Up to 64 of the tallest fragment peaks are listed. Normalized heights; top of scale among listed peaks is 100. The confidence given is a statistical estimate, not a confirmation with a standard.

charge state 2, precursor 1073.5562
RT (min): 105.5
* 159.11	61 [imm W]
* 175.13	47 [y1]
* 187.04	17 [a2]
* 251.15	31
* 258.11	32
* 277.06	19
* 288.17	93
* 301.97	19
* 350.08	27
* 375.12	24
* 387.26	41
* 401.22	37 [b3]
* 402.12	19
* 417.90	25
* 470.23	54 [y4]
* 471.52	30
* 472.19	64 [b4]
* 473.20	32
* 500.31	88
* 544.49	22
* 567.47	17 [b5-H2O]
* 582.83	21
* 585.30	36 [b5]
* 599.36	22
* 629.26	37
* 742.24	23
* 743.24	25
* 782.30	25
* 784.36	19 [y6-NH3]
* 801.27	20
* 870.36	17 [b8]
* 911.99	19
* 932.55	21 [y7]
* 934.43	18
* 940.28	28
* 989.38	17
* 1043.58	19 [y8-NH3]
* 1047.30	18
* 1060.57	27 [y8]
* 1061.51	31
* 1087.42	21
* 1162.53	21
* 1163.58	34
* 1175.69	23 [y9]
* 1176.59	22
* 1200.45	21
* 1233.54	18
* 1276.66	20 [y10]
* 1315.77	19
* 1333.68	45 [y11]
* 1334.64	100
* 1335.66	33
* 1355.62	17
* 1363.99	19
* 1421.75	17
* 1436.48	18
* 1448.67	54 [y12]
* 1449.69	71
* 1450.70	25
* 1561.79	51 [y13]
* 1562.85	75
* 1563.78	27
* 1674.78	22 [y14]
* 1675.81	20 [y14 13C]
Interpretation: TLWAILDGTDQMW(+31.99)LPVVR, probability 0.90
Modifications: dioxidation on W13
Formula: C98H152N24O28S
Calculated mass: 2145.0929 Da
Precursor mass error: +2.3 ppm
Matched intensity: 33%
Backbone bonds with an ion: 11 of 17
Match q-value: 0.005
Measured neutral mass: 2145.098 Da
Order not fixed by the main ion series: T1-W3, M12-L14, P15-V17

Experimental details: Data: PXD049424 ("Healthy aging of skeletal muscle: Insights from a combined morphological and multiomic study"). The sample under study is from Homo sapiens. Cryosections lysed in SDS buffer with sonication, reduced (TCEP), alkylated (IAA), S-Trap trypsin digestion; nano-LC C18 120 min gradient, DIA acquisition on Orbitrap with iRT standards; MaxQuant library-based LFQ. Sample conditions: material: skeletal muscle biopsy; clinical group: healthy (no neuromuscular disorder); extract: whole tissue protein lysate, tryptic digest. Digestion: trypsin. Which instrument and fragmentation? Orbitrap Fusion Lumos and HCD. MS2 resolution: low (0.5 m/z tolerance).